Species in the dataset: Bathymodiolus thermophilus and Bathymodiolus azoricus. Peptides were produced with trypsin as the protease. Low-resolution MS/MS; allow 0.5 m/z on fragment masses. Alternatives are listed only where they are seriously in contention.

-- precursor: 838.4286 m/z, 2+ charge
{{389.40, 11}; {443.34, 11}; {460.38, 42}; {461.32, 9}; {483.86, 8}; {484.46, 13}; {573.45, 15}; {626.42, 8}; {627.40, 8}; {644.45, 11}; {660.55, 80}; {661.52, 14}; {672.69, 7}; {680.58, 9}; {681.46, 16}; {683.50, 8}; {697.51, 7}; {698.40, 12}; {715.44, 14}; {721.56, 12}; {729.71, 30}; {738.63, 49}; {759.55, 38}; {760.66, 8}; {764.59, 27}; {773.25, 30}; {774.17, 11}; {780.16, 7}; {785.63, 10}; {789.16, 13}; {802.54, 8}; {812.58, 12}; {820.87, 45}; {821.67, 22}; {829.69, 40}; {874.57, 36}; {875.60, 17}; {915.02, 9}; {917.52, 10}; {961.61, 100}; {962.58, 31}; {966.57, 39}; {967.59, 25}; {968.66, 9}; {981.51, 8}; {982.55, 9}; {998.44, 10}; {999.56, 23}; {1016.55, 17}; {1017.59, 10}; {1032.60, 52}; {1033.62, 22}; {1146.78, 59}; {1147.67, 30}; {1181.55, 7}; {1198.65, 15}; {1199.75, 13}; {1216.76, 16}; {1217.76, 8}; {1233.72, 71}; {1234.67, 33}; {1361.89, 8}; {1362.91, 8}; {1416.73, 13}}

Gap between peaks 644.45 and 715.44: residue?
Gap 70.99: alanine (A), residue mass 71.04.

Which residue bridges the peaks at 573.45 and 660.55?
gap=87.10; residue=serine (S); residue mass=87.03

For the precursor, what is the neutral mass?
Subtract 1.00728 from the m/z and multiply the result by 2: 1674.843 Da.

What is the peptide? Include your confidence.
VTNQSNASDVSIAEIK
Probability: 0.99

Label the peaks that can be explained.
389.40 → y3
443.34 → b4
460.38 → y4
461.32 → y4 13C
573.45 → y5
626.42 → b6-18
644.45 → b6
660.55 → y6
661.52 → y6 13C
672.69 → y13-18^2
681.46 → y13^2
697.51 → b7-18
698.40 → b7-17
715.44 → b7
738.63 → y14^2
759.55 → y7
760.66 → y7 13C
780.16 → y15-18^2
789.16 → y15^2
802.54 → b8
829.69 → precursor-18^2
874.57 → y8
875.60 → y8 13C
917.52 → b9
961.61 → y9
962.58 → y9 13C
998.44 → b10-18
999.56 → b10-17
1016.55 → b10
1017.59 → b10 13C
1032.60 → y10
1033.62 → y10 13C
1146.78 → y11
1147.67 → y11 13C
1198.65 → b12-18
1199.75 → b12-18 13C
1216.76 → b12
1217.76 → b12 13C
1233.72 → y12
1234.67 → y12 13C
1361.89 → y13
1362.91 → y13 13C
1416.73 → b14

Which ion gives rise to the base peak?
The ion y9 accounts for m/z 961.61: the last 9 residues (SDVSIAEIK), charge 1+.

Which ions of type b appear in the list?
b4, b6, b7, b8, b9, b10, b12 and b14.

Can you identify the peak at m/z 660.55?
m/z 660.55 is labelled y6, which refers to the last 6 residues (SIAEIK), charge 1+.

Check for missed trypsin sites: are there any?
No missed cleavages.